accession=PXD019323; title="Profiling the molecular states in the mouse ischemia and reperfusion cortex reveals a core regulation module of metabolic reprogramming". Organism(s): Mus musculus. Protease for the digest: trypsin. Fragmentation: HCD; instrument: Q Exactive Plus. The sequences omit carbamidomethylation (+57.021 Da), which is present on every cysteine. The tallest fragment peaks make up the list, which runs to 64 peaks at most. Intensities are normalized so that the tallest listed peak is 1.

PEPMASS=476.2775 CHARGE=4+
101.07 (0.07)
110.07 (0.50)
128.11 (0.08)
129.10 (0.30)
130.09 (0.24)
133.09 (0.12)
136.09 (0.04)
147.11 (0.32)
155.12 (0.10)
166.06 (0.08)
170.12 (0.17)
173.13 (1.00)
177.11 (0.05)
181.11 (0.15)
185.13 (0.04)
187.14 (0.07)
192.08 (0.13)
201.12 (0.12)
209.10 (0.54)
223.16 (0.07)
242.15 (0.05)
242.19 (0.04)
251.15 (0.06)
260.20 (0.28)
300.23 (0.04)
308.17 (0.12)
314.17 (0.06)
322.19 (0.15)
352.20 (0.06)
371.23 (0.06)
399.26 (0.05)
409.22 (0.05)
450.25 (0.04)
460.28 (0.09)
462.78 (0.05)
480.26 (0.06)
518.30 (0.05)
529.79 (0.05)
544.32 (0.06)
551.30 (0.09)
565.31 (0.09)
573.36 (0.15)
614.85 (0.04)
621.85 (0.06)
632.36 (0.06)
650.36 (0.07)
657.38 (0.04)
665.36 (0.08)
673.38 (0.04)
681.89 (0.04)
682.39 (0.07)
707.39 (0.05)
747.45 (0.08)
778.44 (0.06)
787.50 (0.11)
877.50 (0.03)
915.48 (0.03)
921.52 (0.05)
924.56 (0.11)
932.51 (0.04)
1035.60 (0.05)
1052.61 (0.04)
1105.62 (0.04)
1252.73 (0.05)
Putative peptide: TVAHIQTVQHK[hydroxyisobutyryl]LAELK (90%)
Molecular formula: C85H144N24O25
Explained intensity: 76%
Bonds covered: 11 of 15
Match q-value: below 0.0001
Source protein: Long-chain specific acyl-CoA dehydrogenase, mitochondrial (Acadl, P51174)
Residues: 323-338
Protein's organism: Mus musculus
Residues the ladder does not order: T1-V2, I5-Q6, T7-V8, A13-E14
What each peak is: 147.11 is y1, 260.20 is y2, 460.28 is y4, 573.36 is y5, 787.50 is y6, 924.56 is y7, 462.78 is y7²⁺, 1052.61 is y8, 1252.73 is y10, 747.45 is y12²⁺, 544.32 is y13³⁺, 201.12 is b2, 409.22 is b4, 650.36 is b6, 665.36 is b11²⁺, 129.10 is y1-H2O, 130.09 is y1-NH3, 242.19 is y2-H2O, 371.23 is y3-H2O, 518.30 is y8-NH3²⁺, 681.89 is y11-H2O²⁺, 632.36 is b6-H2O, 173.13 is a2, 181.11 is int. AH-CO, 185.13 is int. LA, 209.10 is int. AH, 223.16 is int. HI-CO, 242.15 is int. IQ, 251.15 is int. HI, 308.17 is int. VAH, 314.17 is int. LAE, 322.19 is int. AHI, 352.20 is int. HK[hydroxyisobutyryl], 399.26 is int. K[hydroxyisobutyryl]LA, 450.25 is int. AHIQ, 480.26 is int. QHK[hydroxyisobutyryl], 101.07 is Q immonium, 110.07 is H immonium